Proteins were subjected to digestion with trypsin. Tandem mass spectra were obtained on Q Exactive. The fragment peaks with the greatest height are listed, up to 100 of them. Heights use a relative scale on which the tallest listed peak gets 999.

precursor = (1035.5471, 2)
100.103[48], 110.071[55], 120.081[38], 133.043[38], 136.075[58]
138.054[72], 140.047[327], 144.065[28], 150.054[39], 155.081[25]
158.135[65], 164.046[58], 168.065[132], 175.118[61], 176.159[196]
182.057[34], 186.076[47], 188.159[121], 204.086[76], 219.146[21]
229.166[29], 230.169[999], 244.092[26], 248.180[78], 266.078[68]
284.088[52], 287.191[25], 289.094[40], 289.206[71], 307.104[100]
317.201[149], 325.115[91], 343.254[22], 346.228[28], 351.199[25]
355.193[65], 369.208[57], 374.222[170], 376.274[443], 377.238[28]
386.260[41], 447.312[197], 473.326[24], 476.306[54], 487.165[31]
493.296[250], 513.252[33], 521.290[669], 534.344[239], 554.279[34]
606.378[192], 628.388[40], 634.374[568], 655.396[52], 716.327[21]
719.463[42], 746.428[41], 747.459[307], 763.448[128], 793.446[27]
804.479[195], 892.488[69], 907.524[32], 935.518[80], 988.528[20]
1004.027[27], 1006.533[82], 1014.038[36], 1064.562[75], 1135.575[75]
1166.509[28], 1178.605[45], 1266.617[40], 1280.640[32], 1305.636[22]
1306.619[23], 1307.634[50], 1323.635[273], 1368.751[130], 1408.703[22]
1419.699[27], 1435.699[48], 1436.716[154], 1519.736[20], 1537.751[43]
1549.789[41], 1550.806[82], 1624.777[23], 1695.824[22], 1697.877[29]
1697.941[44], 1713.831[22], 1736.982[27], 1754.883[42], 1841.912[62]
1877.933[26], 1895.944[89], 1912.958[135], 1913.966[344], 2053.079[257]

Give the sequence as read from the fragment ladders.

Charge 2+ and m/z 1035.5471 put the neutral mass of the precursor at 2069.080 Da.

With water plus a proton (19.018) as the starting point, the y ladder from the C-terminus reads:
y1 376.274: +357.256 = K(+229.16)
y2 447.312: +71.038 = A
y3 534.344: +87.032 = S
y5 763.448: +229.104 = a gap (could be Q + T, in either order)
y6 892.488: +129.040 = E
y7 1006.533: +114.045 = N
y8 1135.575: +129.042 = E
y9 1266.617: +131.042 = M
y10 1323.635: +57.018 = G
y11 1436.716: +113.081 = L/I
Delta (MH+ - last y): 633.37 = a gap, left open

From a start of one proton (1.007), the b ions read from the N-terminal end:
b1 317.201: +316.194 = S with the terminal +229.16
b2 374.222: +57.021 = G
b3 521.290: +147.068 = F
b4 634.374: +113.084 = L/I
b5 747.459: +113.085 = L/I
b6 804.479: +57.020 = G
b7 935.518: +131.039 = M
b8 1064.562: +129.044 = E
b9 1178.605: +114.043 = N
b10 1307.634: +129.029 = E
b11 1435.699: +128.065 = Q

From b 1435.699, y 534.344 and the neutral mass: 101.05 = T

The matching sequence is [TMT6plex]-SGFIIGMENEQTSAK[TMT6plex], which has a calculated mass of 2069.087 Da. The steps do not tell L from I, so the letters chosen there are not shown by the ladders.

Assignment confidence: 99%
Matched peaks:
| m/z | ion |
|---|---|
| 376.274 | y1 |
| 447.312 | y2 |
| 534.344 | y3 |
| 763.448 | y5 |
| 892.488 | y6 |
| 1006.533 | y7 |
| 1135.575 | y8 |
| 1266.617 | y9 |
| 1323.635 | y10 |
| 1436.716 | y11 |
| 317.201 | b1 |
| 374.222 | b2 |
| 521.290 | b3 |
| 634.374 | b4 |
| 747.459 | b5 |
| 804.479 | b6 |
| 935.518 | b7 |
| 1064.562 | b8 |
| 1178.605 | b9 |
| 1307.634 | b10 |
| 1435.699 | b11 |
| 746.428 | y5-NH3 |
| 988.528 | y7-H2O |
| 1305.636 | y10-H2O |
| 1306.619 | y10-NH3 |
| 1419.699 | y11-NH3 |
| 1519.736 | b12-NH3 |
| 289.206 | a1 |
| 346.228 | a2 |
| 493.296 | a3 |
| 606.378 | a4 |
| 719.463 | a5 |
| 907.524 | a7 |
| 244.092 | internal EN |
| 120.081 | immonium F |
| 230.169 | intact tag |